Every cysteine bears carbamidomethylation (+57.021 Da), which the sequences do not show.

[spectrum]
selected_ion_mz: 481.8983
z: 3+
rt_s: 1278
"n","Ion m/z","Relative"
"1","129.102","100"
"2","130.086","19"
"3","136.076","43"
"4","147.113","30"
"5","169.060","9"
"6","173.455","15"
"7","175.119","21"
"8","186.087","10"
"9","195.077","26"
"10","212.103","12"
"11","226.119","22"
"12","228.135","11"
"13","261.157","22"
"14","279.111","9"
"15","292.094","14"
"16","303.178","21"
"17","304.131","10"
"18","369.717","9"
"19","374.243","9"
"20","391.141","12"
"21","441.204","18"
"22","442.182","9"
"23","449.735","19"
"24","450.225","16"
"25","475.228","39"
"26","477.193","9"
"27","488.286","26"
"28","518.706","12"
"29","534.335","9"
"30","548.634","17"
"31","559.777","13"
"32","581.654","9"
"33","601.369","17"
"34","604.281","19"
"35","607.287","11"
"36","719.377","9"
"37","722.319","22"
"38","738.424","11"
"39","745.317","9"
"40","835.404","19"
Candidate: NPNGYCHINLNK, probability 99%
Modifications: only the fixed ones; Elemental formula: C61H94N20O19S; Precursor mass error: +0.4 ppm; Intensity explained: 48%; Bond coverage: 9 of 11; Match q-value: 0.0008; Source protein: Multifunctional fusion protein (msrB, D5RDT2); Observed mass: 1442.673 Da
Peak labels: y1-H2O (129.102), y1-NH3 (130.086), imm Y (136.076), y1 (147.113), b2-NH3 (195.077), b2 (212.103), y2 (261.157), y6++ (369.717), y3 (374.243), y7++ (449.735), y4 (488.286), y9++ (559.777), y5 (601.369), y6 (738.424)

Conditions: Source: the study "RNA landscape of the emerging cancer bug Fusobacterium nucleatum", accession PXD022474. The sample comes from Fusobacterium nucleatum subsp. nucleatum ATCC 23726. Proteins were proteolysed with trypsin. Mass spectrometer Orbitrap Fusion, fragmentation HCD.